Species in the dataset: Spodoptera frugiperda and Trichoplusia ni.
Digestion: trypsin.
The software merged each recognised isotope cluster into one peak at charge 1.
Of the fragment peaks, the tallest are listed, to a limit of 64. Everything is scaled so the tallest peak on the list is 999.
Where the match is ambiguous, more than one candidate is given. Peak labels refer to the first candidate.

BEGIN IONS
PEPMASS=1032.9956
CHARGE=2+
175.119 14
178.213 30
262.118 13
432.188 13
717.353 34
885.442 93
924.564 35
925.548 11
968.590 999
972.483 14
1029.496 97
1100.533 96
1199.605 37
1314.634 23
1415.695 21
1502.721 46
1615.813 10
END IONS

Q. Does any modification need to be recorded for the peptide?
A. No, none to report.

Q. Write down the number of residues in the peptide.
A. Its length is 20 residues.

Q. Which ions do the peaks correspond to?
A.
175.119,y1+
262.118,b2+
432.188,b4-H2O+
717.353,y6+
885.442,y8+
972.483,y9+
1029.496,y10+
1100.533,y11+
1199.605,y12+
1314.634,y13+
1415.695,y14+
1502.721,y15+
1615.813,y16+

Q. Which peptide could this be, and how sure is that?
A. FNTSLSTDVAGSPAPSQTER
Probability: 0.99

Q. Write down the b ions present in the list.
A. b2.

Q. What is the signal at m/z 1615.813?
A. m/z 1615.813 is identified as y16+, representing the last 16 residues (LSTDVAGSPAPSQTER), charge 1+.

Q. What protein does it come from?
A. PAS domain-containing serine/threonine-protein kinase-like (LOC113496595, A0A7E5VTJ9, Trichoplusia ni), residues 135 to 154.

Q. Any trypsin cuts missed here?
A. No site was missed.